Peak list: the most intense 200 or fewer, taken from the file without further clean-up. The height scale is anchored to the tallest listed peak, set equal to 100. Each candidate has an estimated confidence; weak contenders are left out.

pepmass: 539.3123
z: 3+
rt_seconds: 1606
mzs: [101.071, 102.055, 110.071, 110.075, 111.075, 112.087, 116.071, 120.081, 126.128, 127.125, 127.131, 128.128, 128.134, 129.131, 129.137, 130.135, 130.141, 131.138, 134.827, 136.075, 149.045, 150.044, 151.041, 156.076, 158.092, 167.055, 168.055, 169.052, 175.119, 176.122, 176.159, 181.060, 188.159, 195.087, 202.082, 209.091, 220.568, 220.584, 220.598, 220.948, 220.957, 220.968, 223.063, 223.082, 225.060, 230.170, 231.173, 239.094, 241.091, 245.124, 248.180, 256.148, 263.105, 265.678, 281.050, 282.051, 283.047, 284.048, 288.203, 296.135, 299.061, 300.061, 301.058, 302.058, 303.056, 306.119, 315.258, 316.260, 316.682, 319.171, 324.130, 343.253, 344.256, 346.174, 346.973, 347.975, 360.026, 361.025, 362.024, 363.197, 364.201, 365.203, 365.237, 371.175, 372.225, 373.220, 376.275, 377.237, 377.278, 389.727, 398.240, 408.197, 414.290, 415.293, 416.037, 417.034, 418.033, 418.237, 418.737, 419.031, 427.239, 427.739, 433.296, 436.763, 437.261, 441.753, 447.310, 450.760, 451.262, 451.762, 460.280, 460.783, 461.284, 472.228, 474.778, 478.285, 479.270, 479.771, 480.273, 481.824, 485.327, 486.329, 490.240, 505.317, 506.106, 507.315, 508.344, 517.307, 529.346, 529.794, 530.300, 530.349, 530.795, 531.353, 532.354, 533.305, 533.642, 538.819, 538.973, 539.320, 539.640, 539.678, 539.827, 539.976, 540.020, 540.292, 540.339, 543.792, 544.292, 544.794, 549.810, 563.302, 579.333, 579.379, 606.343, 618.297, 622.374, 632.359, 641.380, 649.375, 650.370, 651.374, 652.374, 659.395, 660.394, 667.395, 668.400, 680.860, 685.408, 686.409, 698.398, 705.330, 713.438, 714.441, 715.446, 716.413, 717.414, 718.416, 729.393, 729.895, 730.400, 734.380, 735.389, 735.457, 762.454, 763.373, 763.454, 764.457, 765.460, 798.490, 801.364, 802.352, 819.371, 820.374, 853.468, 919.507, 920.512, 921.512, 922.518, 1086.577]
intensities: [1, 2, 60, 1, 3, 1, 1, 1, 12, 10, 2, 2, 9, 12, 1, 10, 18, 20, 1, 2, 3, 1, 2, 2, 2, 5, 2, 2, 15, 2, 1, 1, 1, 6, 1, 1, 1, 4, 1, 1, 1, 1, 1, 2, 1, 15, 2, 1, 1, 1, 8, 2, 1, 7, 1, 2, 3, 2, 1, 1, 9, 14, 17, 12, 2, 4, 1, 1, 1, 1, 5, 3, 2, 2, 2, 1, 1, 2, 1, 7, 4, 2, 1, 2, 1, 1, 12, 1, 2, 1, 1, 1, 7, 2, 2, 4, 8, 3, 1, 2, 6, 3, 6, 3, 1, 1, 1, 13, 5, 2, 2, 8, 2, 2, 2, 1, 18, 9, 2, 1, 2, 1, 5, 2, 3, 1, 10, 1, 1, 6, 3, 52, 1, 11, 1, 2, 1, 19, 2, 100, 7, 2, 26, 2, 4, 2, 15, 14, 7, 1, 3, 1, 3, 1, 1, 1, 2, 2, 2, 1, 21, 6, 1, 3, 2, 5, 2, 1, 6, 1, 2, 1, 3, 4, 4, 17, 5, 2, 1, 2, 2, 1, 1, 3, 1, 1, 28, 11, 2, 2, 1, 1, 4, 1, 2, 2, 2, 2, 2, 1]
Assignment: [TMT6plex]-FTTALHGEPGK[TMT6plex] - 0.99
Modifications: a TMT 6/10/11-plex tag on the N-terminus and a TMT 6/10/11-plex tag on K11 | Molecular formula: C68[13C]8H120N16[15N]2O20 | Theoretical neutral mass: 1614.9135 Da | Precursor mass error: +0.9 ppm | Explained intensity: 49% | Bond coverage: 10 of 10 | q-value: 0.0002 | Measured neutral mass: 1614.915 Da | Order taken from the database: none
Ions assigned: immonium E at 102.055, immonium H at 110.071, immonium H isotope at 111.075, immonium F at 120.081, reporter ion at 126.128, reporter ion at 127.125, reporter ion at 127.131, reporter ion at 128.128, reporter ion at 128.134, reporter ion at 129.131, reporter ion at 129.137, reporter ion at 130.135, reporter ion at 130.141, reporter ion at 131.138, int(HG) at 195.087, tag ion at 230.170, tag ion isotope at 231.173, y3^2 at 265.678, int(HGE-18) at 306.119, int(HGE) at 324.130, y1 at 376.275, b1 at 377.237, y1 isotope at 377.278, y6-18^2 at 418.237, y6-18^2 isotope at 418.737, y6^2 at 427.239, y6^2 isotope at 427.739, y2 at 433.296, b6-18^2 at 441.753, b6^2 at 450.760, b6^2 isotope at 451.262, b6^2 2nd isotope at 451.762, y7-18^2 at 474.778, b2 at 478.285, b7^2 at 479.270, b7^2 isotope at 479.771, b7^2 2nd isotope at 480.273, y3 at 530.349, y3 isotope at 531.353, y3 2nd isotope at 532.354, precursor-18^3 at 533.305, precursor-18^3 isotope at 533.642, b8^2 at 543.792, b8^2 isotope at 544.292, b8^2 2nd isotope at 544.794, b3 at 579.333, a4 at 622.374, b4-18 at 632.359, y4-18 at 641.380, b4 at 650.370, b4 isotope at 651.374, b4 2nd isotope at 652.374, y4 at 659.395, y4 isotope at 660.394, y5-18 at 698.398, y5 at 716.413, y5 isotope at 717.414, y5 2nd isotope at 718.416, a5 at 735.457, b5 at 763.454, b5 isotope at 764.457, b5 2nd isotope at 765.460, y6 at 853.468, b8 at 1086.577

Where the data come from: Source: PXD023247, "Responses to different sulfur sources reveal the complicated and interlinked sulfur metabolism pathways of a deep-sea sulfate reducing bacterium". The analysed material came from Oceanidesulfovibrio marinus. Conditions of this sample: run type: fraction series; strain: CS1; material: cells. Peptides were produced with trypsin as the protease. The measurements used Q Exactive Plus as the mass spectrometer and HCD for fragmentation.